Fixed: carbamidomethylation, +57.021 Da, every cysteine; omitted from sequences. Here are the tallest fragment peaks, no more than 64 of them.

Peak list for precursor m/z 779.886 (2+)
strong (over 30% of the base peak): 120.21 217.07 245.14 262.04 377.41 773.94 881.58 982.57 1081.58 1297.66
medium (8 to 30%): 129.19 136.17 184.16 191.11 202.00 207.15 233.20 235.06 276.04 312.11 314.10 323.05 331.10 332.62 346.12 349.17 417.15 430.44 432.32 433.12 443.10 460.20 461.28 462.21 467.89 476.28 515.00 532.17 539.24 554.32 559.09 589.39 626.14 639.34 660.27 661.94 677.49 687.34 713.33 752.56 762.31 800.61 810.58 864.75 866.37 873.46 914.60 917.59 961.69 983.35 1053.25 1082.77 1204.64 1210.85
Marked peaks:
276.04 y2
377.41 y3
476.28 y4
589.39 y5
752.56 y6
881.58 y7
982.57 y8
1081.58 y9
1210.85 y10
1297.66 y11
262.04 b2
349.17 b3
129.19 y1-H2O
245.14 b2-NH3
331.10 b3-H2O
460.20 b4-H2O
660.27 b6-H2O
136.17 imm Y
1082.77 y9 isotope
Likeliest peptide: FNSEVTEYLVTEK
Confidence in the match: 0.99
Runners-up: n/a
PTMs: none; Molecular formula: C70H107N15O25; Intensity explained: 43%; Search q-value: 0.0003; Observed mass: 1557.757 Da

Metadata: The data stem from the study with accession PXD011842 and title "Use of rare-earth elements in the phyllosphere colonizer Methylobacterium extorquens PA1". This sample is of Methylorubrum extorquens PA1 origin. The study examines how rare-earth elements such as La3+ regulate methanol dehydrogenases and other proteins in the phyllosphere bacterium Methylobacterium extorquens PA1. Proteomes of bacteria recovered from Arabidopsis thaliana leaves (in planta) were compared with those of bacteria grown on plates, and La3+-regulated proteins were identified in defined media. Conditions of this sample: strain: PA1; material: bacterial cells. Proteins were proteolysed with trypsin. Fragmentation was carried out by HCD, with Orbitrap Fusion as the instrument. MS2 resolution: low (0.5 m/z tolerance).